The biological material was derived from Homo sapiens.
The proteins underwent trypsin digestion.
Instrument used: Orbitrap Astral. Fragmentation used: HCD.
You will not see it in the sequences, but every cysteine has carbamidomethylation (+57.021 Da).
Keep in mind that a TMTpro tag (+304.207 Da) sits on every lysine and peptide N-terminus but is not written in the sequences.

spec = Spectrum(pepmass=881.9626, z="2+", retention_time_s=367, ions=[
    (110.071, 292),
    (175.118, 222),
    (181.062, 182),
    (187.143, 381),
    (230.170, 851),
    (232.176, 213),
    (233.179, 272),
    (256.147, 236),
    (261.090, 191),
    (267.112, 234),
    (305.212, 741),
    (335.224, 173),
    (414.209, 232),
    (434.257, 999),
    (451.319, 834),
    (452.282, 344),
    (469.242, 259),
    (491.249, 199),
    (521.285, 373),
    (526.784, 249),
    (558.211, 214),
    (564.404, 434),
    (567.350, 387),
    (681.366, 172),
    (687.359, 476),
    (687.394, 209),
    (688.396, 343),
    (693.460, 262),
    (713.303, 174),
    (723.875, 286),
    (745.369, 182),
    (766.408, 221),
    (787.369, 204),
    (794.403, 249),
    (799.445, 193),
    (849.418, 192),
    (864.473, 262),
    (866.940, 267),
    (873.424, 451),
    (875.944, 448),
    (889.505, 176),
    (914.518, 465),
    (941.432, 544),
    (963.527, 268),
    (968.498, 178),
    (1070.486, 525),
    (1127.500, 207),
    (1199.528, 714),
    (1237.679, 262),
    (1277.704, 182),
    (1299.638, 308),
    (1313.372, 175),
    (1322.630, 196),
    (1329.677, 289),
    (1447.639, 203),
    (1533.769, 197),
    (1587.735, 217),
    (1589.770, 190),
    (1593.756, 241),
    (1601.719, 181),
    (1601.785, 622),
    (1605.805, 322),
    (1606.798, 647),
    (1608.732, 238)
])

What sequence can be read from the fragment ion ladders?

The neutral mass is 1761.911 Da for the 2+ precursor at m/z 881.9626.

y series, C-terminal end first, starting from the mass of water plus a proton (19.018):
y1 451.319: +432.301 = K(+304.21)
y2 564.404: +113.085 = L/I
y3 693.460: +129.056 = E
y(n) 1329.677: +636.217 = a gap (residues unknown)
Taking the last y ion from MH+ leaves 433.24 = E with the terminal +304.21

b ladder from the N-terminus, baseline proton = 1.007:
b1 434.257: +433.250 = E with the terminal +304.21
b2 521.285: +87.028 = S
b(n) 941.432: +420.147 = a gap (residues unknown)
b(n) 1070.486: +129.054 = E
b(n) 1199.528: +129.042 = E
Delta (MH+ - H2O - last b): 545.38 = a gap, perhaps K(+304.21) + L/I

These singly charged ions give only part of the sequence: ES<420.147>EELK. L stands for leucine or isoleucine, which have the same mass.

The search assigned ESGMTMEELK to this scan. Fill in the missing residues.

- GMTM: calculated 420.150, observed 420.147
Total: 1761.914 Da calculated, 1761.911 Da from the precursor.

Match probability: 99%
Labelled peaks: 451.319 [y1 +K], 564.404 [y2 +L], 693.460 [y3 +E], 1329.677 [y9], 434.257 [b1 +E], 521.285 [b2 +S], 941.432 [b6], 1070.486 [b7 +E], 1199.528 [b8 +E], 305.212 [intact tag]